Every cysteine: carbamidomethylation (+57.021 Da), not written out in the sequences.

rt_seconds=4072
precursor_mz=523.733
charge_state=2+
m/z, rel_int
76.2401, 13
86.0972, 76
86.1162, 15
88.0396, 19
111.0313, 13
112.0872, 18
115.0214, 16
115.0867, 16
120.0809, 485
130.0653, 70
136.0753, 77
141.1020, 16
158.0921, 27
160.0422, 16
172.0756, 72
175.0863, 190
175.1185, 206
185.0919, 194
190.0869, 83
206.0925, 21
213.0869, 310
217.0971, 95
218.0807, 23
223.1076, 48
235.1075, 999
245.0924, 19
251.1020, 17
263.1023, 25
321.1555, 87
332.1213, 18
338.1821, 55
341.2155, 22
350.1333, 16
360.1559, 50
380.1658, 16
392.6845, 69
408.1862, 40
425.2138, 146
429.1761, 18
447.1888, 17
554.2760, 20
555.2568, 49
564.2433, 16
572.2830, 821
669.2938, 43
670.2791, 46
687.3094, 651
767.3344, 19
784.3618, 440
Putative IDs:
1. DFPDFSYR 99%
Calculated mass: 1045.4505 Da; Explained intensity: 86%; Backbone bonds with an ion: 6 of 7; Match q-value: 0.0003; Measured neutral mass: 1045.451 Da; Order taken from the database: D1-F2
Peak annotations: y1 (175.1185) | y2 (338.1821) | y3 (425.2138) | y4 (572.2830) | y5 (687.3094) | y6 (784.3618) | y6(2+) (392.6845) | b2 (263.1023) | b3 (360.1559) | y1-17 (158.0921) | y2-17 (321.1555) | y3-17 (408.1862) | y4-18 (554.2760) | y4-17 (555.2568) | y5-18 (669.2938) | y5-17 (670.2791) | y6-17 (767.3344) | b2-18 (245.0924) | a1 (88.0396) | a2 (235.1075) | internal PD-28 (185.0919) | internal PD (213.0869) | internal SY-28 (223.1076) | internal SY (251.1020) | internal DFS-18 (332.1213) | internal DFS (350.1333) | internal PDFS (447.1888) | imm R-17 (112.0872) | imm F (120.0809) | imm Y (136.0753)

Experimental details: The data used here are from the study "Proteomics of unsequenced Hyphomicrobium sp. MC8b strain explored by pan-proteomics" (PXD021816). The origin of the sample is Hyphomicrobium sp. MC8b. Sample details: strain: MC8b; material: cells; medium: mineral minimal medium; time: exponential phase; genome: PRJEB40967. enzyme=trypsin. The peptides were measured on Q Exactive HF.